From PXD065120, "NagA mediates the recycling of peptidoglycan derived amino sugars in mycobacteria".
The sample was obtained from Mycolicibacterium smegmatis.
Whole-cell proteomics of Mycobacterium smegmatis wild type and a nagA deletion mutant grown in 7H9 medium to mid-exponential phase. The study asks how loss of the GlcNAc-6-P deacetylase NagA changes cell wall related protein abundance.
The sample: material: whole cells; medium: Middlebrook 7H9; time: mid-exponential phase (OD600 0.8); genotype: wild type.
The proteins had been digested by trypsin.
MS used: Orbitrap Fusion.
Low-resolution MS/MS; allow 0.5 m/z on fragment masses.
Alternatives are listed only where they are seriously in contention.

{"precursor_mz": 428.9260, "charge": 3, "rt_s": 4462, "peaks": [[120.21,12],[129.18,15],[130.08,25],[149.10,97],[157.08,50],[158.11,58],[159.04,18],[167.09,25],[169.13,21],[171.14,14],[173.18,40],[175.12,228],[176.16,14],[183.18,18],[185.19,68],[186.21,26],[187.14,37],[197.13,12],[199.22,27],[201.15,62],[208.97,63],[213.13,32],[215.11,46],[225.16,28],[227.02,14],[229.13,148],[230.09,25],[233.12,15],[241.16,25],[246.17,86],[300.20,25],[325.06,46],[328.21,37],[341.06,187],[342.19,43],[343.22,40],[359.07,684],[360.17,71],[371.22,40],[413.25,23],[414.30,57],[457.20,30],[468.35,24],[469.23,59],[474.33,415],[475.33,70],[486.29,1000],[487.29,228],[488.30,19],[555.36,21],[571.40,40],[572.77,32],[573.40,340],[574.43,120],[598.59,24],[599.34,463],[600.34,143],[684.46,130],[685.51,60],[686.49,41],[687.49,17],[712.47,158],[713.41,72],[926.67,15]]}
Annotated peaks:
175.12: y1
246.17: y2
359.07: y3
474.33: y4
573.40: y5
371.22: b3
486.29: b4
599.34: b5
300.20: b5^2
712.47: b6
157.08: y1-H2O
158.11: y1-NH3
229.13: y2-NH3
241.16: b2-NH3
468.35: b4-H2O
469.23: b4-NH3
684.46: a6
360.17: y3 isotope
475.33: y4 isotope
487.29: b4 isotope
574.43: y5 isotope
600.34: b5 isotope
713.41: b6 isotope
Proposed peptide: RTLDLLVDLAR [0.99]
Elemental formula: C56H101N17O17
Share of listed intensity explained: 76%
Bonds covered: 8 of 10
Protein match: Glucose-6-phosphate isomerase (pgi, A0R3N9)
Protein positions: 59-69